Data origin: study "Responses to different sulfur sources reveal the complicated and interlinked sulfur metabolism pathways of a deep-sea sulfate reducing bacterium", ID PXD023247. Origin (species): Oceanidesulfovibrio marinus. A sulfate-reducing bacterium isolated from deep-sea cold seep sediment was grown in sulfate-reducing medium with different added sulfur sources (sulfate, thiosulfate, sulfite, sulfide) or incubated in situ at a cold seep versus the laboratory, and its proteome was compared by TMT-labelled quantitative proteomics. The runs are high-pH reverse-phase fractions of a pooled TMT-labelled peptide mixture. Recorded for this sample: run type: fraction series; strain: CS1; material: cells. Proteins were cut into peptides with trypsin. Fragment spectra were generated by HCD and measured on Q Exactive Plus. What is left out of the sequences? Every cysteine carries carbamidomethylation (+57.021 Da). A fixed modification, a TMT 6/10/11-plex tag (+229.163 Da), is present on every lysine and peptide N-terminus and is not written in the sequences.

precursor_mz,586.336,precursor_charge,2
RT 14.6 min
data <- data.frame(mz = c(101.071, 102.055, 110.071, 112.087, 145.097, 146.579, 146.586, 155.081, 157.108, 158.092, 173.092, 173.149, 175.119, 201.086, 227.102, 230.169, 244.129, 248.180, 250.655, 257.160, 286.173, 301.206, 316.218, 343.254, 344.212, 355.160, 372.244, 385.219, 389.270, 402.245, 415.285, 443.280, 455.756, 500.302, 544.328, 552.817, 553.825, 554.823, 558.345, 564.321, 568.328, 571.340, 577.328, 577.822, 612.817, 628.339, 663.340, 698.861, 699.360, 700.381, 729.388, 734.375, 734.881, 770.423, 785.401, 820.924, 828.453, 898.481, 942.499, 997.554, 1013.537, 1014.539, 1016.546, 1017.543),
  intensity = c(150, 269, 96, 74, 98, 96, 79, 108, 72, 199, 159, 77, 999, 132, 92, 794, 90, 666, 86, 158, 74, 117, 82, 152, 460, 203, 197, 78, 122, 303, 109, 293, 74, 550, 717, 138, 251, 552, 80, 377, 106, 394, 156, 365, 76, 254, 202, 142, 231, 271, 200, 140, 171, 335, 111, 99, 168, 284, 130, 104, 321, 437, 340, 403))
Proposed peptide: NVTPEQVR
P(correct): 0.99
Mods: only the fixed ones
Bonds covered: 6 of 7
Protein: N-(5'-phosphoribosyl)anthranilate isomerase (trpF, A0A6P1ZNW3)
Taxon: Oceanidesulfovibrio marinus
Stretches of unproven order: P4-E5
Matched peaks: immonium Q 101.07; immonium E 102.06; immonium R-NH3 112.09; y1-H2O 157.11; y1-NH3 158.09; y1 175.12; cleaved tag 230.17; y2-NH3 257.16; a1 316.22; b1 344.21; internal PEQ 355.16; y3-NH3 385.22; y3 402.25; a2 415.29; b2 443.28; b3 544.33; precursor-H2O²⁺ 577.33; precursor-NH3²⁺ 577.82; y5 628.34; y6 729.39; b5 770.42; y7 828.45; b6 898.48; b7 997.55